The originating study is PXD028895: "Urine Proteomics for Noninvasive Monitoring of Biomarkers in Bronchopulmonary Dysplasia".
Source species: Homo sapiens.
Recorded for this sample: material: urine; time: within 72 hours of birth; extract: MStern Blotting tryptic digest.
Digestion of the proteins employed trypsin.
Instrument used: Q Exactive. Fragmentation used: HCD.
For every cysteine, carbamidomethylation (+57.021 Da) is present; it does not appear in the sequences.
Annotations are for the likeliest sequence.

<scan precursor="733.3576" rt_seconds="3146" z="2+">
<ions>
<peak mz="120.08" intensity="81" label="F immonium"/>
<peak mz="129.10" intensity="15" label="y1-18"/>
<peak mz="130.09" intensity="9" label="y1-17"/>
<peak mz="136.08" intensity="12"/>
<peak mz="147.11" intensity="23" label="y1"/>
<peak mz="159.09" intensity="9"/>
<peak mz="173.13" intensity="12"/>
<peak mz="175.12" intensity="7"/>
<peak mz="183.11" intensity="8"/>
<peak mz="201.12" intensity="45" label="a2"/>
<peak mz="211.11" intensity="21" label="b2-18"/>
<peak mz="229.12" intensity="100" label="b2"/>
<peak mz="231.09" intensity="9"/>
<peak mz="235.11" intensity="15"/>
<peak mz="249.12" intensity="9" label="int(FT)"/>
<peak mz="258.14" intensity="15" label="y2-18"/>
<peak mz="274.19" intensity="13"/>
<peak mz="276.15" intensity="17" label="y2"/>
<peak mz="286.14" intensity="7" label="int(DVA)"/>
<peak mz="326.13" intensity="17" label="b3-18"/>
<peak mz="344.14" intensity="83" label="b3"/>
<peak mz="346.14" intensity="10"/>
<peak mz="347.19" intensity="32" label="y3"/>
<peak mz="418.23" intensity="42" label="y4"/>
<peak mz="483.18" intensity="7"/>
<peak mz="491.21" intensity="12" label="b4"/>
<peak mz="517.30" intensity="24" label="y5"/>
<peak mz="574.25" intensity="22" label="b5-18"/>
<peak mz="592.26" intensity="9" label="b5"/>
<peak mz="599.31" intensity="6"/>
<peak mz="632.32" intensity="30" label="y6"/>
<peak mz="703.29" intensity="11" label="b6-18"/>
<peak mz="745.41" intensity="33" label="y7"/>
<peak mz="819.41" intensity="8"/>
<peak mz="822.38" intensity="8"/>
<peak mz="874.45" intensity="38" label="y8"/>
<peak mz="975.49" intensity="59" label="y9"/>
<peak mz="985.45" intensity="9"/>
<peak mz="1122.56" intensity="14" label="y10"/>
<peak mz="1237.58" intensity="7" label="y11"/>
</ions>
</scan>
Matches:
* (fo)-SLDFTELDVAAEK (80%)
* S(fo)LDFTELDVAAEK (10%)
Neutral mass: 1464.701 Da